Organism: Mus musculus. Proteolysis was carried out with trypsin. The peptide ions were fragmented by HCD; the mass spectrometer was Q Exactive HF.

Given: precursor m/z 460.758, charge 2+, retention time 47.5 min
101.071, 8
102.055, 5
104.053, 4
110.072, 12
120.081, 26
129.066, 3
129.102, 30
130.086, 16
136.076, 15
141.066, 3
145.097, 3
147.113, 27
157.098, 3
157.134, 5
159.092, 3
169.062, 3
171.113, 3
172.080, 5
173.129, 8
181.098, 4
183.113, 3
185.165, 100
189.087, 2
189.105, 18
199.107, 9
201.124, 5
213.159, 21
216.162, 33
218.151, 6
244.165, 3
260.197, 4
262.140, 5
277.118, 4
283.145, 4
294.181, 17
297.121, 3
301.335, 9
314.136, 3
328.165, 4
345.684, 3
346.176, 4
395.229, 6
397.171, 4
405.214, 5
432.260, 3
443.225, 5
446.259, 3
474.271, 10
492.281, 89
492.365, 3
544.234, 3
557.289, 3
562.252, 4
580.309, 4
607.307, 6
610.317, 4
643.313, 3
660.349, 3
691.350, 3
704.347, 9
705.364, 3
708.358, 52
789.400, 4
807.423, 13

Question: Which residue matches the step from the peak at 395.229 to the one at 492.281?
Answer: Delta = 97.052; match: proline (P) (residue mass 97.053).

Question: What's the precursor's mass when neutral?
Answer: 919.501 Da, the result of (m/z minus 1.00728) times 2.

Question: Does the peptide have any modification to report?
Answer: Nope.

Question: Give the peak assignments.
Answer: 147.113 = y_1+ +K, 294.181 = y_2+ +F, 395.229 = y_3+ +T, 492.281 = y_4+ +P, 607.307 = y_5+ +D, 708.358 = y_6+ +T, 807.423 = y_7+ +V, 213.159 = b_2+ +LV, 129.102 = y_1-H2O+, 130.086 = y_1-NH3+, 474.271 = y_4-H2O+, 185.165 = a_2+, 171.113 = internal PT-CO, 173.129 = internal VT-CO, 181.098 = internal PT-H2O, 183.113 = internal VT-H2O, 199.107 = internal PT, 201.124 = internal VT, 314.136 = internal TDP, 328.165 = internal PTF-H2O, 346.176 = internal PTF, 120.081 = F immonium

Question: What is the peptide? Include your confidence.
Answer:
* LVTDPTFK | high

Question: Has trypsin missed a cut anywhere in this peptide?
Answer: No, none.